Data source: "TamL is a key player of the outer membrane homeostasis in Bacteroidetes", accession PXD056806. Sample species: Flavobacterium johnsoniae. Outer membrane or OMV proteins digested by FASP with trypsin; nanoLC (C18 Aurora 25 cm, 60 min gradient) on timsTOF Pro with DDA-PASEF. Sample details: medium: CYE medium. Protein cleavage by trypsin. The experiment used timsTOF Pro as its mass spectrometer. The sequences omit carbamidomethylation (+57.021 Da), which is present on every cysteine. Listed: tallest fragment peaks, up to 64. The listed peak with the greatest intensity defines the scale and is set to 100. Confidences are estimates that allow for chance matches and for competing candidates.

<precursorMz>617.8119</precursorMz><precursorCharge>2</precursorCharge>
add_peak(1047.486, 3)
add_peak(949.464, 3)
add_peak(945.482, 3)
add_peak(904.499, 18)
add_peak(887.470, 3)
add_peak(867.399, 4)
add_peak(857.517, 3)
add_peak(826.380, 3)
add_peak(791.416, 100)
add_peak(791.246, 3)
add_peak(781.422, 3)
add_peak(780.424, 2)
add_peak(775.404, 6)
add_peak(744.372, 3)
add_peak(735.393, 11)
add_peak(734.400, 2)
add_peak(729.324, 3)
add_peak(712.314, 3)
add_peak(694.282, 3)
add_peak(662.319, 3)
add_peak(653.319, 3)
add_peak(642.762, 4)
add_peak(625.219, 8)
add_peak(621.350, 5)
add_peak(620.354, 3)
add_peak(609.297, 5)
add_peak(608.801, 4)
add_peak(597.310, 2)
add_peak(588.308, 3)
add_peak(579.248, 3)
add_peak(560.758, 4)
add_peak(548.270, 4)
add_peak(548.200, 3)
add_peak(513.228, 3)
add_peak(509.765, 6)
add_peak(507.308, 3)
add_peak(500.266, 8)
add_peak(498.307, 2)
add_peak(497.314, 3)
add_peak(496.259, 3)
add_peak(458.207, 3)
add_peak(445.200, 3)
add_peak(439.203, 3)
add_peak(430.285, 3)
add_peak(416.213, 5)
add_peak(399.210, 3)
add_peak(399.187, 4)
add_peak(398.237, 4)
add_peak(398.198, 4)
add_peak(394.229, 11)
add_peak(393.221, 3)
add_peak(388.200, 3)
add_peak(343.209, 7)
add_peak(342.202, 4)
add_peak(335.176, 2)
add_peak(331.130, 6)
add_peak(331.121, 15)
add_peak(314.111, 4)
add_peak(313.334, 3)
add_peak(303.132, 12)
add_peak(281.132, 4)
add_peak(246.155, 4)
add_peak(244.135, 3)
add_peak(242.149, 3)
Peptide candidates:
#1 SGGEIGNNLFAR | 99%
Modifications: none; Chemical formula: C52H83N17O18; Precursor mass error: -0.8 ppm; Intensity explained: 46%; Cleavages seen: 7 of 11; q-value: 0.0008; Specificity: one end was not made by the enzyme
Identified fragments: 246.155 is y2+; 393.221 is y3+; 620.354 is y5+; 734.400 is y6+; 791.416 is y7+; 904.499 is y8+; 331.121 is b4+; 729.324 is b8+; 887.470 is y8-NH3+; 303.132 is a4+; 608.801 is precursor-H2O++; 609.297 is precursor-NH3++